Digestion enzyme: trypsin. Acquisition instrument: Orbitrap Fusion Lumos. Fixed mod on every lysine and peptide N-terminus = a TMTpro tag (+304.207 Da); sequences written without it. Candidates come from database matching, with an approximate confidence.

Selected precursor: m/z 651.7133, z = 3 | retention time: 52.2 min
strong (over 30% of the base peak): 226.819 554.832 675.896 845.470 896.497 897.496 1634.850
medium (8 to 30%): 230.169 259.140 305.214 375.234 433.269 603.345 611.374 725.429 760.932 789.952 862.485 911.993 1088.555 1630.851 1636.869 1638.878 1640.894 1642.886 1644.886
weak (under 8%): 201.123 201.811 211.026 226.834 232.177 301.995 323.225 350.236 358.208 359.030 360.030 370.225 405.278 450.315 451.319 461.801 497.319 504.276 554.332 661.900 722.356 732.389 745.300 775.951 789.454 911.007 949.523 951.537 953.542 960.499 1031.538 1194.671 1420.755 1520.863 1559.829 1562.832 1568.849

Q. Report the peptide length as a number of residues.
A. Its length is 12 residues.

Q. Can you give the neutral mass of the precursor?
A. (m/z − 1.00728) × 3 = 1952.118 Da.

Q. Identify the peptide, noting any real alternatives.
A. QKGADLEVEVTR
Confidence: very high
Not ruled out: nothing close

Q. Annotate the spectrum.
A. y2-NH3 = 259.14, cleaved tag = 305.21, y3-NH3 = 358.21, y3 = 375.23, a1 = 405.28, b1 = 433.27, b3++ = 461.80, b4++ = 497.32, y4 = 504.28, b5++ = 554.83, y5 = 603.35, b6++ = 611.37, b7++ = 675.90, b8++ = 725.43, y6 = 732.39, y11++ = 760.93, b9++ = 789.95, y7 = 845.47, y8 = 960.50, y9 = 1031.54, y10 = 1088.56, y11 = 1520.86

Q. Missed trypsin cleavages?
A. 1; cleavage was missed after K2.